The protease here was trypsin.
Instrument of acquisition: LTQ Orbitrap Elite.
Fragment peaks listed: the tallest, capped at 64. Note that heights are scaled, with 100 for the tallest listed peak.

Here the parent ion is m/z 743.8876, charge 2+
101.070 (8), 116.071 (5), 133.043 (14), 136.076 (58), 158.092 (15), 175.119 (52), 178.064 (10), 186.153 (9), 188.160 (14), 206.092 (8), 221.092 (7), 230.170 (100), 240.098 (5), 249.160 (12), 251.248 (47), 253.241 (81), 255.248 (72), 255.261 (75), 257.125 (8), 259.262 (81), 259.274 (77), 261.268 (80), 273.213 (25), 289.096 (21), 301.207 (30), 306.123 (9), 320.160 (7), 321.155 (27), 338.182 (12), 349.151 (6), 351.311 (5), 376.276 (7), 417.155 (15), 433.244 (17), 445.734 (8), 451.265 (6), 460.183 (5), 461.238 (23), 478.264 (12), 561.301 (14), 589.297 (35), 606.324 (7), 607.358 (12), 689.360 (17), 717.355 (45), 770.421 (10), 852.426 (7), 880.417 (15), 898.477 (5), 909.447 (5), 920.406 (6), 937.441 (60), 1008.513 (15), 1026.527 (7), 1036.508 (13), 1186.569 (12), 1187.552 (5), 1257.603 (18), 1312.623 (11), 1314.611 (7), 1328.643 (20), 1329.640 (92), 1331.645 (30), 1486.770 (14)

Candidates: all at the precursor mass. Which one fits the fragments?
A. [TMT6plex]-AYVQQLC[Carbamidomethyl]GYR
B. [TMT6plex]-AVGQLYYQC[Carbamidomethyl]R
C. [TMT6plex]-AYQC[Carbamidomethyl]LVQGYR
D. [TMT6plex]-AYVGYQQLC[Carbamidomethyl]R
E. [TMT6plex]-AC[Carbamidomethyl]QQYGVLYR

The answer is E, [TMT6plex]-AC[Carbamidomethyl]QQYGVLYR.

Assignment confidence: 99%
Annotation:
* 175.119 = y1
* 338.182 = y2
* 451.265 = y3
* 607.358 = y5
* 770.421 = y6
* 898.477 = y7
* 1026.527 = y8
* 1186.569 = y9
* 301.207 = b1
* 461.238 = b2
* 589.297 = b3
* 717.355 = b4
* 880.417 = b5
* 937.441 = b6
* 1036.508 = b7
* 158.092 = y1-17
* 321.155 = y2-17
* 920.406 = b6-17
* 273.213 = a1
* 433.244 = a2
* 561.301 = a3
* 689.360 = a4
* 852.426 = a5
* 909.447 = a6
* 1008.513 = a7
* 1486.770 = prec
* 320.160 = int(YGV)
* 349.151 = int(QYG)
* 417.155 = int(C[Carbamidomethyl]QQ)
* 101.070 = immonium Q
* 133.043 = immonium C(cam)
* 136.076 = immonium Y
* 230.170 = intact tag